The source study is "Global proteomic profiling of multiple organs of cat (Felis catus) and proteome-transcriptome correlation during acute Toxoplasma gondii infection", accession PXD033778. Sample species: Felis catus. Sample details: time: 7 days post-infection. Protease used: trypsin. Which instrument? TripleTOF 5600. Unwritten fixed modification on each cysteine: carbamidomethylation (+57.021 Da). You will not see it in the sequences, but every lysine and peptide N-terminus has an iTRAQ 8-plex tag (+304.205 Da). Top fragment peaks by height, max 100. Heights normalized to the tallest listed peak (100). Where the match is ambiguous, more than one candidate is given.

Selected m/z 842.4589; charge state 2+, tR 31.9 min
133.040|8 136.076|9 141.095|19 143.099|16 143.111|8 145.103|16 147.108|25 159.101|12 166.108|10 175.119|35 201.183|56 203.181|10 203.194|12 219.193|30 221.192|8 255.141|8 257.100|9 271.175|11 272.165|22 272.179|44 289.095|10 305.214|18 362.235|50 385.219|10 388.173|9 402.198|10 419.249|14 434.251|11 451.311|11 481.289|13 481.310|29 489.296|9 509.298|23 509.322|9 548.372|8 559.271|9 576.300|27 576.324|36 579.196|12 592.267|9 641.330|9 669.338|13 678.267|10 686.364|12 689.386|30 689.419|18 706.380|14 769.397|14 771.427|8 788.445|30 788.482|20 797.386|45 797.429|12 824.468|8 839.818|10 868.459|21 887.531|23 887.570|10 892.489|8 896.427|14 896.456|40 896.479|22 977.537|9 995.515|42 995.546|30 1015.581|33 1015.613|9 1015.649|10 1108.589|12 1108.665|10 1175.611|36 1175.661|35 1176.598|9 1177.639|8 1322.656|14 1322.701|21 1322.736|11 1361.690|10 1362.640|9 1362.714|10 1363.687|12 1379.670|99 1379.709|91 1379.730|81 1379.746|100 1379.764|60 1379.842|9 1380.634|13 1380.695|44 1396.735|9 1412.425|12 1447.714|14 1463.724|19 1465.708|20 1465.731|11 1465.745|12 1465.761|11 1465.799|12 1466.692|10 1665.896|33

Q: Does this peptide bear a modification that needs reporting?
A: No modification to report.

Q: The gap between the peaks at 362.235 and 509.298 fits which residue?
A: The separation is 147.063, consistent with phenylalanine (F) at residue mass 147.068.

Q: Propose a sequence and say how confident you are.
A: GFCQLVVSSNLR
Estimated confidence: high

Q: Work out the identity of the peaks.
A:
175.119 y1+
271.175 y2-NH3+
305.214 whole tag
362.235 b1+
385.219 y3-NH3+
402.198 internal SSNL
481.310 a2+
509.298 b2+
576.300 y5+
641.330 a3+
669.338 b3+
769.397 a4+
797.386 b4+
887.531 y8+
1015.581 y9+
1175.611 y10+
1177.639 b8-H2O+
1322.701 y11+
1379.709 b10-NH3+
1396.735 b10+

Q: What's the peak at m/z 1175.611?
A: You are looking at y10+ at m/z 1175.611, which corresponds to the last 10 residues (CQLVVSSNLR), charge 1+.

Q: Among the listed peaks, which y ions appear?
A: y1, y5, y8, y9, y10 and y11.

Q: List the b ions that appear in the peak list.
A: b1, b2, b3, b4 and b10.